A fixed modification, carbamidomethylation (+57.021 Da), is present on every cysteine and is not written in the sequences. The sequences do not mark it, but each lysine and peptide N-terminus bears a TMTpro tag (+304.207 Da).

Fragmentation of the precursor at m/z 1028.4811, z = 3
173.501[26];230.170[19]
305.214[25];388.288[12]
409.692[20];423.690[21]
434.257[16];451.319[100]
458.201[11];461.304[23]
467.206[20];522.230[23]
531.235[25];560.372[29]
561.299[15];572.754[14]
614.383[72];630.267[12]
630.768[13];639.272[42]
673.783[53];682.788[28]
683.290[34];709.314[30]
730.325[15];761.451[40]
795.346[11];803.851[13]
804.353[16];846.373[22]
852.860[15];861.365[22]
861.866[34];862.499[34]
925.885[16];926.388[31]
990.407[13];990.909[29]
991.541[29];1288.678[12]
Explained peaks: tag ion at 305.214 | b4++ at 423.690 | b1 at 434.257 | y1 at 451.319 | b5-H2O++ at 458.201 | b5++ at 467.206 | b6-H2O++ at 522.230 | b6++ at 531.235 | b7-H2O++ at 572.754 | y2 at 614.383 | b8-H2O++ at 630.267 | b8-H2O++ iso1 at 630.768 | b8++ at 639.272 | b9-H2O++ at 673.783 | b9++ at 682.788 | b9++ iso1 at 683.290 | b3 at 709.314 | b10-H2O++ at 730.325 | y3 at 761.451 | b11++ at 803.851 | b11++ iso1 at 804.353 | b4 at 846.373 | b12++ at 861.365 | b12++ iso1 at 861.866 | y4 at 862.499 | b13++ at 925.885 | b13++ iso1 at 926.388 | b14++ at 990.407 | b14++ iso1 at 990.909 | y5 at 991.541
Proposed peptide: ECDHSQTDSLEDEEIETFYK (99%)
Formula: C119[13C]14H201N27[15N]4O50S; Intensity explained: 82%; Backbone bonds with an ion: 16 of 19; Protein: 1-phosphatidylinositol 4,5-bisphosphate phosphodiesterase delta-1 (Plcd1, P10688); Residues: 187-206; Measured neutral mass: 3082.421 Da; Residues whose order the peaks leave open: C2-D3, T7-D8, L10-E11

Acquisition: The sample originates from Rattus norvegicus. Sample conditions: material: whole brain. The protease here was trypsin. Which instrument and fragmentation? Orbitrap Fusion and HCD.